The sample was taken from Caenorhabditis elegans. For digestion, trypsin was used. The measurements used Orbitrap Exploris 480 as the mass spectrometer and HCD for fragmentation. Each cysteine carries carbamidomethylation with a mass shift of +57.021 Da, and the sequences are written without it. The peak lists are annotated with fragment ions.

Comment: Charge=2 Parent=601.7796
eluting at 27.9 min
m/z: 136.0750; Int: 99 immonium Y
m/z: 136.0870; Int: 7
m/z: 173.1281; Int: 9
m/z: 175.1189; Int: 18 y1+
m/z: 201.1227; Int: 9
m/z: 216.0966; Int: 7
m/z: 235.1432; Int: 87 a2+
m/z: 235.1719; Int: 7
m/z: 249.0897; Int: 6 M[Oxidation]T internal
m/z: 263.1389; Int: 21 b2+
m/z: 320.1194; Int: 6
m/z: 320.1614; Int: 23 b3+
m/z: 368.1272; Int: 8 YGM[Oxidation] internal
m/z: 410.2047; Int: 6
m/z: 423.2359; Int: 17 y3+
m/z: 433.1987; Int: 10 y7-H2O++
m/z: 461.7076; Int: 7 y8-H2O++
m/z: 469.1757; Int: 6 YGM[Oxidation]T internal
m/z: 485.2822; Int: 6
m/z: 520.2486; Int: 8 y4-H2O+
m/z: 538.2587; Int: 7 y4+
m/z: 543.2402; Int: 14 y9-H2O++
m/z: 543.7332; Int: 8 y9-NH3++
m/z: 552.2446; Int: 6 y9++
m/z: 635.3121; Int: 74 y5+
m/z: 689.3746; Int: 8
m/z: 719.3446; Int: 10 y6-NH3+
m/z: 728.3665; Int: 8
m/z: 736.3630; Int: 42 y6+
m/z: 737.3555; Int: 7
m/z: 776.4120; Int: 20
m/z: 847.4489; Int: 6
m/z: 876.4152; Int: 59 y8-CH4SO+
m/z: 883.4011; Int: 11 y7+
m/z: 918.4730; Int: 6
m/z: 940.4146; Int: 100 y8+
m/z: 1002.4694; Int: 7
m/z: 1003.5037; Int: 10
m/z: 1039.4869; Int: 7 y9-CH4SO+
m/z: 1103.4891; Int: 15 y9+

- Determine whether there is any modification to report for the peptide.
  Yes, it carries oxidation on M4.

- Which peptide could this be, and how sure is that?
  VYGM[Oxidation]TPDFTR
Probability: 99%

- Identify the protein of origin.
  Peptidase M20 dimerisation domain-containing protein (CELE_Y71H2AM.11, Q9BL46), residues 403 to 412.

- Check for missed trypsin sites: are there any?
  Zero missed sites.